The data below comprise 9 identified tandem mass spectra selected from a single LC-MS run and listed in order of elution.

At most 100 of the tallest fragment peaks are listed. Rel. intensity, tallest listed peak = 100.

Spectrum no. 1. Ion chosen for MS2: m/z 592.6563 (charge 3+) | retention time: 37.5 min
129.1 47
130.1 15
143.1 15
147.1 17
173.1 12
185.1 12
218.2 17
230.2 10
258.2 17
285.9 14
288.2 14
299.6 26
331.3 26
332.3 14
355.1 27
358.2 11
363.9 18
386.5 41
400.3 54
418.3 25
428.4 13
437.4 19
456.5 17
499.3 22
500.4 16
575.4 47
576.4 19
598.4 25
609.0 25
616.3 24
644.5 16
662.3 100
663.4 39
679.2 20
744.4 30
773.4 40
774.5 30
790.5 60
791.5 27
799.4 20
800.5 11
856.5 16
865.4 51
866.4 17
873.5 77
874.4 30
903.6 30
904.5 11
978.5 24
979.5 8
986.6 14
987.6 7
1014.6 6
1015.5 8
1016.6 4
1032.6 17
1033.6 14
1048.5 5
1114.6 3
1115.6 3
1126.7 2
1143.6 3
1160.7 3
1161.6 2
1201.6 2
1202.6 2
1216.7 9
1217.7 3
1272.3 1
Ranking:
#1 KTTSPTQELQSPFLAK: 0.99
Mass error: +0.3 ppm
Share of listed intensity explained: 65%
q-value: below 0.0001
Fragment assignments:
| m/z | ion |
|---|---|
| 662.3 | y6 |
| 873.5 | b8 |
| 790.5 | y7 |
| 400.3 | b4-H2O |
| 575.4 | y5 |
| 129.1 | y1-H2O |
| 773.4 | y7-NH3 or y14++ |
| 663.4 | y6 isotope |
| 903.6 | y8 |
| 744.4 | b7 |
| 874.4 | b8 isotope |
| 791.5 | y7 isotope |
| 331.3 | y3 |
| 418.3 | b4 |
| 598.4 | b6-H2O |
| 616.3 | b6 |
| 576.4 | y5 isotope |
| 437.4 | b8++ |
| 147.1 | y1 |
| 258.2 | b5++ |
| 1032.6 | y9 |
| 218.2 | y2 |
| 644.5 | y6-H2O |
| 856.5 | b8-NH3 |
| 986.6 | b9 |
| 1033.6 | y9 isotope |
| 288.2 | y5++ |
| 428.4 | b8-H2O++ |
| 904.5 | y8 isotope |
| 230.2 | b2 |
| 1015.5 | y9-NH3 |
| 987.6 | b9 isotope |
| 1014.6 | y9-H2O |
| 1016.6 | y9-NH3 isotope |
| 1143.6 | y10-NH3 |
| 1160.7 | y10 |
| 1114.6 | b10 |
| 1201.6 | b11 |
| 1202.6 | b11 isotope |

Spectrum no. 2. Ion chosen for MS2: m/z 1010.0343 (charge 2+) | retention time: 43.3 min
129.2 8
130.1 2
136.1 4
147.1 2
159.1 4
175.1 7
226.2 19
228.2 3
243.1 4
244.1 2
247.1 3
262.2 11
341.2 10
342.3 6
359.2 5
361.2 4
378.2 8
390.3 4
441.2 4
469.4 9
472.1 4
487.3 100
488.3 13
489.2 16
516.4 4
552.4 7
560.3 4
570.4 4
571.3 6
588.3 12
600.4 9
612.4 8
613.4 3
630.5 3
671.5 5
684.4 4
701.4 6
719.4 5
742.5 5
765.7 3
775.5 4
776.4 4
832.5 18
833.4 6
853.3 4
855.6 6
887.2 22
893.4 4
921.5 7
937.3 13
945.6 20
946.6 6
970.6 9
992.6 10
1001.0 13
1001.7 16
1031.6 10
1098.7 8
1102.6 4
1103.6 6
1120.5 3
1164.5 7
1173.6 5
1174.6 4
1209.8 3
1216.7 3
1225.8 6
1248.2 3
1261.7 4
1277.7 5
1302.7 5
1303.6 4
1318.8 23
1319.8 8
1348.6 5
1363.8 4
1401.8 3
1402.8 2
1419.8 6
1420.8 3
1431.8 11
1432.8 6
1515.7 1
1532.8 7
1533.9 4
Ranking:
#1 MDNQVLGYKDLAAIPKDK: 0.99
Mass error: +1.7 ppm
Share of listed intensity explained: 63%
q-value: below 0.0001
Fragment assignments:
| m/z | ion |
|---|---|
| 487.3 | y4 |
| 1318.8 | y12 |
| 887.2 | y16++ |
| 489.2 | b4 |
| 937.3 | b17++ |
| 488.3 | y4 isotope |
| 1001.0 | precursor-H2O++ |
| 588.3 | b5 |
| 1431.8 | y13 |
| 262.2 | y2 |
| 1031.6 | b9-H2O |
| 469.4 | y4-H2O |
| 970.6 | y9 |
| 600.4 | y5 |
| 129.2 | y1-H2O |
| 1098.7 | y10 |
| 1319.8 | y12 isotope |
| 1532.8 | b14 |
| 921.5 | b8 |
| 1164.5 | b10 |
| 1419.8 | b13 |
| 855.6 | y8 |
| 701.4 | b6 |
| 571.3 | b5-NH3 |
| 1432.8 | y13 isotope |
| 1348.6 | b12 |
| 671.5 | y6 |
| 742.5 | y7 |
| 1277.7 | b11 |
| 361.2 | b3 |
| 570.4 | b5-H2O |
| 136.1 | imm. Y |
| 893.4 | a8 |
| 1533.9 | b14 isotope |
| 1261.7 | y11 |
| 560.3 | a5 |
| 390.3 | y3 |
| 684.4 | b6-NH3 |
| 472.1 | b4-NH3 |
| 247.1 | b2 |
| 1420.8 | b13 isotope |
| 1401.8 | b13-H2O |
| 147.1 | y1 |
| 1515.7 | b14-NH3 |

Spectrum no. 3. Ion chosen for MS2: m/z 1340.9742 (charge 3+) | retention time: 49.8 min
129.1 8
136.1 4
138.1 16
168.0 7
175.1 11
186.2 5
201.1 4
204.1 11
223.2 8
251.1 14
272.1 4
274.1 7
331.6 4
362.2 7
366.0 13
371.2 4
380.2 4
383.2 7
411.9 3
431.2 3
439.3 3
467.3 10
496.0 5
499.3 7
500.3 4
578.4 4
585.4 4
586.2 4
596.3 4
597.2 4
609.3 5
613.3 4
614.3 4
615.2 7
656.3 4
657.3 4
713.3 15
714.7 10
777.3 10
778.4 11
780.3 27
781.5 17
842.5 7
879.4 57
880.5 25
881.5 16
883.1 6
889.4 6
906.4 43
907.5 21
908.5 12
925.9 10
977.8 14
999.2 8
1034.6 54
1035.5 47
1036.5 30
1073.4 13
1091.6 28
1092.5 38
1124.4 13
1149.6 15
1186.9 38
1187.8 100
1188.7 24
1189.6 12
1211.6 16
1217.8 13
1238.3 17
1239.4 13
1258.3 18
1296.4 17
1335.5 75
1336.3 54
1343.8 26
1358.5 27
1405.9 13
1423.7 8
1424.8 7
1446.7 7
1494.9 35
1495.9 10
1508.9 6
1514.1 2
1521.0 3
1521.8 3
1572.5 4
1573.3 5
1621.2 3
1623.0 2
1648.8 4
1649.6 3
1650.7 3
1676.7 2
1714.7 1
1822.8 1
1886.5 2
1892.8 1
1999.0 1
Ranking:
#1 HLESFYEKPPPGFIKEDETKPEDCIPDVPGNEHAR: 0.99
Mass error: +0.2 ppm
Share of listed intensity explained: 33%
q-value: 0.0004
Fragment assignments:
| m/z | ion |
|---|---|
| 879.4 | y8 |
| 1034.6 | b8 |
| 906.4 | b7 |
| 1186.9 | b20++ |
| 1091.6 | y10 |
| 780.3 | y7 |
| 880.5 | y8 isotope |
| 907.5 | b7 isotope |
| 781.5 | y7 isotope |
| 1211.6 | b10-NH3 |
| 251.1 | b2 |
| 977.8 | b25+++ |
| 175.1 | y1 |
| 777.3 | b6 |
| 467.3 | b4 |
| 223.2 | a2 |
| 999.2 | b17-H2O++ |
| 362.2 | b3-H2O |
| 383.2 | y3 |
| 609.3 | y5-NH3 |
| 614.3 | b5 |
| 136.1 | imm. Y |
| 380.2 | b3 |
| 596.3 | b5-H2O |
| 1648.8 | y15 |
| 1621.2 | b28++ |
| 439.3 | a4 |
| 1649.6 | y15 isotope |

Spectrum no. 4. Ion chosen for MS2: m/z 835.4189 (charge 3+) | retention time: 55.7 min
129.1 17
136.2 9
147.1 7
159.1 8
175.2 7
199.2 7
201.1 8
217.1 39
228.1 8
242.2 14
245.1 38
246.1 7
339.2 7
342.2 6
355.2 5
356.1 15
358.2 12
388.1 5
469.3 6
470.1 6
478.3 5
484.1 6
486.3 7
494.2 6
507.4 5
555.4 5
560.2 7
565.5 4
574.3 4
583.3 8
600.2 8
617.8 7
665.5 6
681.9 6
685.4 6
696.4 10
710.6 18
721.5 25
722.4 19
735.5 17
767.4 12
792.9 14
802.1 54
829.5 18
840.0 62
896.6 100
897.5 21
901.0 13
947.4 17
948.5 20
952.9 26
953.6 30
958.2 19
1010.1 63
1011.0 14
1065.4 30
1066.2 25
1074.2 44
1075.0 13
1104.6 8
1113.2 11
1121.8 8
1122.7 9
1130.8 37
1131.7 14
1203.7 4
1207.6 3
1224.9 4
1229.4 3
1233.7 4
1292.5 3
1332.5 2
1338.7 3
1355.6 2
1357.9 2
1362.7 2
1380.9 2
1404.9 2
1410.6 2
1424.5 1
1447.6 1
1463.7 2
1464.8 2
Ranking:
#1 MLLQNILSQTEEGSSRQENAQK: 0.99
Mass error: +0.5 ppm
Share of listed intensity explained: 47%
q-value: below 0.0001
Fragment assignments:
| m/z | ion |
|---|---|
| 896.6 | y16++ |
| 1010.1 | y18++ |
| 840.0 | y15++ |
| 1074.2 | y19++ |
| 217.1 | a2 |
| 245.1 | b2 |
| 1130.8 | y20++ |
| 952.9 | y17++ |
| 829.5 | precursor-H2O+++ |
| 129.1 | y1-H2O |
| 358.2 | b3 |
| 696.4 | b6-NH3 |
| 583.3 | b5-NH3 |
| 1121.8 | y20-H2O++ |
| 1104.6 | y10 |
| 600.2 | b5 |
| 486.3 | b4 |
| 147.1 | y1 |
| 469.3 | b4-NH3 |
| 685.4 | a6 |
| 681.9 | y12++ |
| 1233.7 | y11 |
| 1362.7 | y12 |
| 1463.7 | y13 |

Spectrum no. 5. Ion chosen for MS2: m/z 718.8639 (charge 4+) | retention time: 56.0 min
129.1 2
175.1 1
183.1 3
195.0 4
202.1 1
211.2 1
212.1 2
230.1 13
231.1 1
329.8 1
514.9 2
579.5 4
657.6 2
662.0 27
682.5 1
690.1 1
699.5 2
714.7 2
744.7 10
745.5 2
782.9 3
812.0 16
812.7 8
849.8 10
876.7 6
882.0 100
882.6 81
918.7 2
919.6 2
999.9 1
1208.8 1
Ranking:
#1 TQPLSDGEVTSRSELDELQEEVVRR: 0.90
Mass error: +1.9 ppm
Share of listed intensity explained: 51%
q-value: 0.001
Fragment assignments:
| m/z | ion |
|---|---|
| 882.0 | y23+++ |
| 812.0 | y21+++ |
| 230.1 | b2 |
| 744.7 | b14++ or y19+++ |
| 849.8 | y22+++ or b16-H2O++ |
| 579.5 | y9++ |
| 782.9 | y20+++ |
| 699.5 | b7 |
| 714.7 | precursor-H2O++++ |
| 175.1 | y1 |

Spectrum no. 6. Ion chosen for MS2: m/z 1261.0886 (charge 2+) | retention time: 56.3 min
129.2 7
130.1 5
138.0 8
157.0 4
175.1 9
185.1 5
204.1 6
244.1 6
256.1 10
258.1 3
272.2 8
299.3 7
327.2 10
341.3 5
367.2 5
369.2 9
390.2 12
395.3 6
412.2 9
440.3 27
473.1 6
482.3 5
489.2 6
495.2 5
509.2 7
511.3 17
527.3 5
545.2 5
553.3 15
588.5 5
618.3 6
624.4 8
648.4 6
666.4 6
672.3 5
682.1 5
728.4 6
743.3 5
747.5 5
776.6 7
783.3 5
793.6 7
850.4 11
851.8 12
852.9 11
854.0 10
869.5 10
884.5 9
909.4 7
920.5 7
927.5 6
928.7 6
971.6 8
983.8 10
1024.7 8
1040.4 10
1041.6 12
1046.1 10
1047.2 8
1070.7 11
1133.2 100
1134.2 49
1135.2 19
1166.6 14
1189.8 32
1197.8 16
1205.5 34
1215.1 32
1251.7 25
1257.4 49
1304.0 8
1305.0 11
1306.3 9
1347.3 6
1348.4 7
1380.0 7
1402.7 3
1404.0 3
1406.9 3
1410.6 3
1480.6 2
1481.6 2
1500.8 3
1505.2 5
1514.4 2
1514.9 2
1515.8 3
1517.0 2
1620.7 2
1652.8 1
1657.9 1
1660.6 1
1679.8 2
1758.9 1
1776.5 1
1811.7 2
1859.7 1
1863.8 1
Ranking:
#1 LAALALASSENSSTPEECEEVNEK: 0.99
Mass error: +3.5 ppm
Share of listed intensity explained: 32%
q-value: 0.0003
Fragment assignments:
| m/z | ion |
|---|---|
| 1133.2 | y21++ |
| 1205.5 | y10 |
| 440.3 | b5 |
| 553.3 | b6 |
| 390.2 | y3 |
| 1041.6 | b11 |
| 850.4 | y7 |
| 256.1 | b3 |
| 412.2 | a5 |
| 369.2 | b4 |
| 624.4 | b7 |
| 129.2 | y1-H2O |
| 927.5 | b10 |
| 618.3 | y5 |
| 489.2 | y4 |
| 185.1 | b2 |
| 341.3 | a4 |
| 747.5 | y6 |
| 157.0 | a2 |
| 258.1 | y2-H2O |
| 1480.6 | y13 |
| 1481.6 | y13 isotope |

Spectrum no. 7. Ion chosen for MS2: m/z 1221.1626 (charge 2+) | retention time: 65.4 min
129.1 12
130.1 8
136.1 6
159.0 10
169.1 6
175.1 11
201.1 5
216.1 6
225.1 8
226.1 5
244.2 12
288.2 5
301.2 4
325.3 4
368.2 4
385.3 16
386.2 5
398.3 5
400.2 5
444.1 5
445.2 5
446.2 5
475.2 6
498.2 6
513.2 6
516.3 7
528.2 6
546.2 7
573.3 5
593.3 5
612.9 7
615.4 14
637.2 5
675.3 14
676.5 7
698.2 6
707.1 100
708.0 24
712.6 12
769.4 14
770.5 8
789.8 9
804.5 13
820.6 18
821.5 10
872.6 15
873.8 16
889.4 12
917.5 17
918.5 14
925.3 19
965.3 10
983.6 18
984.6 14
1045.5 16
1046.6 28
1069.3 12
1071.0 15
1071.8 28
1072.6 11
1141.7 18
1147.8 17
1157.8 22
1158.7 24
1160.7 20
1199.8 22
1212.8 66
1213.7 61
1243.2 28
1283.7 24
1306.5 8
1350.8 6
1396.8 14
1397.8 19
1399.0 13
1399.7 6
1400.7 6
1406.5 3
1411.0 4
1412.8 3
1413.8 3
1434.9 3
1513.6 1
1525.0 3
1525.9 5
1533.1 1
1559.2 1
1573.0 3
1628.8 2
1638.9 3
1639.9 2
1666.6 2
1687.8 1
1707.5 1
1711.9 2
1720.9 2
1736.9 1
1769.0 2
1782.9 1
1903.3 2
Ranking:
#1 KGDSSAEELKLATQLTGPVMPIR: 0.99
Mass error: +4.5 ppm
Share of listed intensity explained: 30%
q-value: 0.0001
Fragment assignments:
| m/z | ion |
|---|---|
| 1158.7 | b11 |
| 1283.7 | y12 |
| 1141.7 | b11-NH3 |
| 983.6 | y9 |
| 917.5 | b9 |
| 385.3 | y3 |
| 1045.5 | b10 |
| 1071.0 | y20++ |
| 984.6 | y9 isotope |
| 615.4 | y5 |
| 675.3 | b7 |
| 769.4 | y7 |
| 1396.8 | y13 |
| 804.5 | b8 |
| 712.6 | y6 |
| 889.4 | a9 |
| 175.1 | y1 |
| 770.5 | y7 isotope |
| 676.5 | b7 isotope |
| 516.3 | y4 |
| 546.2 | b6 |
| 528.2 | b6-H2O |
| 475.2 | b5 |
| 169.1 | b2-NH3 |
| 288.2 | y2 |
| 386.2 | y3 isotope |
| 301.2 | b3 |
| 368.2 | y3-NH3 |
| 1525.0 | y14 |
| 1711.9 | b17-H2O |

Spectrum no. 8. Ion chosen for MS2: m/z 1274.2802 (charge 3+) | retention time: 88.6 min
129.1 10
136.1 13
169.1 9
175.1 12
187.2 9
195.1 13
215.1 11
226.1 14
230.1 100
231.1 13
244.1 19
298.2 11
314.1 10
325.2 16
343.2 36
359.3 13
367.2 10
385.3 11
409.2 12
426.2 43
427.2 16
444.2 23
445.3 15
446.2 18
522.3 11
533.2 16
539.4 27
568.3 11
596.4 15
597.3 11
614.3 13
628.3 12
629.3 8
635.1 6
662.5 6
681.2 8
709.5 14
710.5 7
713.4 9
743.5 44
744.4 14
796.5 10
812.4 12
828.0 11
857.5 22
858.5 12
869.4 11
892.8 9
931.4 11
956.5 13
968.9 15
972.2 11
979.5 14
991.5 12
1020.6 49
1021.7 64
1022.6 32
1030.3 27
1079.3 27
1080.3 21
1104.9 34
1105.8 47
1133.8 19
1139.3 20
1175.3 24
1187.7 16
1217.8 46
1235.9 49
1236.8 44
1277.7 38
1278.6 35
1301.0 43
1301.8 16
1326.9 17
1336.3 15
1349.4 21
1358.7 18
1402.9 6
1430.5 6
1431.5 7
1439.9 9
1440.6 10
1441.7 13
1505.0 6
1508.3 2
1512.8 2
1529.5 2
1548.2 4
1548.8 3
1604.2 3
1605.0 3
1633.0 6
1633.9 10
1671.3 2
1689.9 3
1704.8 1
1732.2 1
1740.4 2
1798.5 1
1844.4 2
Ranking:
#1 TQLTIGLSEYENPVHSPYTSYYGSIYNPLSSPSR: 0.99
Mass error: -2.1 ppm
Share of listed intensity explained: 42%
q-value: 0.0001
Fragment assignments:
| m/z | ion |
|---|---|
| 230.1 | b2 |
| 1020.6 | y9 |
| 743.5 | y7 |
| 426.2 | b4-H2O |
| 1301.0 | b23++ |
| 1277.7 | y12 |
| 343.2 | b3 |
| 1278.6 | y12 isotope |
| 539.4 | b5-H2O |
| 444.2 | b4 |
| 857.5 | y8 |
| 1349.4 | y24-H2O++ |
| 244.1 | y2-H2O |
| 446.2 | y4 |
| 533.2 | y5 |
| 325.2 | b3-H2O |
| 596.4 | b6-H2O |
| 744.4 | y7 isotope |
| 709.5 | b7-H2O |
| 359.3 | y3 |
| 614.3 | b6 |
| 136.1 | imm. Y |
| 175.1 | y1 |
| 858.5 | y8 isotope |
| 1440.6 | y13 |
| 796.5 | b8-H2O |
| 1439.9 | y25++ |
| 1633.0 | y29++ |
| 1548.2 | y27++ |
| 1604.2 | y28++ |

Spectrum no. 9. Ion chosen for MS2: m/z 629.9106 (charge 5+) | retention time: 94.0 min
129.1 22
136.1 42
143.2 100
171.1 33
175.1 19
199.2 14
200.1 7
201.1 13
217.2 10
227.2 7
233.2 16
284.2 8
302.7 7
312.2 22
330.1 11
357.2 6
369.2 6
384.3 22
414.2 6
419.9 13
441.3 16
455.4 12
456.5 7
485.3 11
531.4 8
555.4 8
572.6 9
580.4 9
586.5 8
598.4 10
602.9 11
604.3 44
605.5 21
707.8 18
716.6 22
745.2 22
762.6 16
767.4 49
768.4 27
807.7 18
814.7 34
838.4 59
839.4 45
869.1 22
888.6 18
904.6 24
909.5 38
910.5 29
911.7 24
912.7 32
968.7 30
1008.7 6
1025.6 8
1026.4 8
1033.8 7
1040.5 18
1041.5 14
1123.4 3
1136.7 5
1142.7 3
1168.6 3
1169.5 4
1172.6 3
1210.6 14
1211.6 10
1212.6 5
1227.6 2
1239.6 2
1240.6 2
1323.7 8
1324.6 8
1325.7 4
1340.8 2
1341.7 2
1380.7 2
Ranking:
#1 GLLSELLHNCDGQLKGEVAQMAAYYEHR: 0.99
Mass error: +1.4 ppm
Share of listed intensity explained: 53%
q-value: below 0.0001
Fragment assignments:
| m/z | ion |
|---|---|
| 143.2 | a2 |
| 838.4 | y6 |
| 767.4 | y5 |
| 604.3 | y4 |
| 136.1 | imm. Y |
| 909.5 | y7 |
| 171.1 | b2 |
| 768.4 | y5 isotope |
| 904.6 | b17++ |
| 312.2 | y2 |
| 384.3 | y5++ |
| 605.5 | y4 isotope |
| 175.1 | y1 |
| 1040.5 | y8 |
| 807.7 | y21+++ |
| 441.3 | y3 |
| 1041.5 | y8 isotope |
| 1210.6 | y21++ |
| 419.9 | y6++ |
| 455.4 | y7++ |
| 598.4 | b11++ |
| 284.2 | b3 |
| 1323.7 | y23++ |
| 302.7 | y4++ |
| 1168.6 | y9 |
| 1239.6 | y10 |
| 1240.6 | y10 isotope |
| 1380.7 | b13 |

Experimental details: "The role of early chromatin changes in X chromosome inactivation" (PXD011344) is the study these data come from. Organism: Mus musculus. Conditions of this sample: strain: TX1072 female embryonic stem cell line or derived clone; material: embryonic stem cell nuclear extract; extract: anti-FLAG immunoprecipitation, on-bead digest. Peptides were produced with trypsin as the protease. Acquired on Orbitrap Fusion with HCD. Fragment masses are of low resolution, good to about 0.5 m/z.